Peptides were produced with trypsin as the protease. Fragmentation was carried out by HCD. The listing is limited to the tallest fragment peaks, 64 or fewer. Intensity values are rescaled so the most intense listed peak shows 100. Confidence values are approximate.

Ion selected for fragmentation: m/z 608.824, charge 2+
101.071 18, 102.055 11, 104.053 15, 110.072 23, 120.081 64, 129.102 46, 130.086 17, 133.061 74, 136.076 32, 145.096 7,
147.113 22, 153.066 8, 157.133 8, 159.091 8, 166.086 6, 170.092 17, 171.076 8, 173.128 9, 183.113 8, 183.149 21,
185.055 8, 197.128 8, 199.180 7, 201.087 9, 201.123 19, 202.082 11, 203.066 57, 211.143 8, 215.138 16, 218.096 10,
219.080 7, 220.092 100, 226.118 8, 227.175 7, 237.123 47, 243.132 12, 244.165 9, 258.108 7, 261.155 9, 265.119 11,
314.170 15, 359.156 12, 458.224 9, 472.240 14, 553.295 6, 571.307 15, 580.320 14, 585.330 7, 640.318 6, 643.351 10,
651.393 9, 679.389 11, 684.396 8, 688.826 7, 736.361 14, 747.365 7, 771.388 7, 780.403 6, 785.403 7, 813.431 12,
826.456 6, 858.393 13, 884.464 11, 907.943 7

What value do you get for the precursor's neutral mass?
M = (m/z − 1.00728) × 2 = 1215.633 Da.

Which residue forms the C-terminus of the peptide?
Asparagine (N)

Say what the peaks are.
133.061,y1
220.092,y2
201.123,b2
458.224,b4
571.307,b5
684.396,b6
813.431,b7
884.464,b8
202.082,y2-18
203.066,y2-17
183.113,b2-18
553.295,b5-18
173.128,a2
314.170,internal-IEA
359.156,internal-TEQ
472.240,internal-TEQL
101.071,Imm-Q
102.055,Imm-E

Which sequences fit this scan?
VTEQLIEAISN, 0.99